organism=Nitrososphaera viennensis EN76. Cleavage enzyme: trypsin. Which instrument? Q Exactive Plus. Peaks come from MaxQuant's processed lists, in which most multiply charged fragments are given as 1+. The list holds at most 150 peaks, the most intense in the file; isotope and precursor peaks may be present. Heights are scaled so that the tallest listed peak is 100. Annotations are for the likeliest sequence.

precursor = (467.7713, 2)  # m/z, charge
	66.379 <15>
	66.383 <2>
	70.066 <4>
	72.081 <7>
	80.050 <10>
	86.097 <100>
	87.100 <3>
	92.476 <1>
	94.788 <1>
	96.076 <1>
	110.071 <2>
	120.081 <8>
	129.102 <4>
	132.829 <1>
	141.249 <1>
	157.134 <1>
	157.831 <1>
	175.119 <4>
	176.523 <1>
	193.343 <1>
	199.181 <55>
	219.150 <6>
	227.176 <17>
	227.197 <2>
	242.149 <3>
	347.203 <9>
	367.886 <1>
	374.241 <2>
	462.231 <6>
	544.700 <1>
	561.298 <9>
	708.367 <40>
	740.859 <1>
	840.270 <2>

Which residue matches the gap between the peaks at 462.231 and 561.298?
The separation is 99.067, consistent with valine (V) at residue mass 99.068.

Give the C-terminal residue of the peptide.
It is arginine (R).

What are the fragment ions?
175.119 [y1+ +R], 347.203 [y3+ +AT], 462.231 [y4+ +D], 561.298 [y5+ +V], 708.367 [y6+ +F], 227.176 [b2+ +II], 374.241 [b3+ +F], 199.181 [a2+], 72.081 [imm(V)], 86.097 [imm(L/I)], 120.081 [imm(F)], 87.100 [imm(L/I) 13C]

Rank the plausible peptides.
1. IIFVDATR (prob. 99%)

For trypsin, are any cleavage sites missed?
None present.

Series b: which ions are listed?
b2 and b3.

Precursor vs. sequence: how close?
The calculated m/z is 467.7715, so the error is -0.3 ppm.

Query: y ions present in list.
y1, y3, y4, y5 and y6.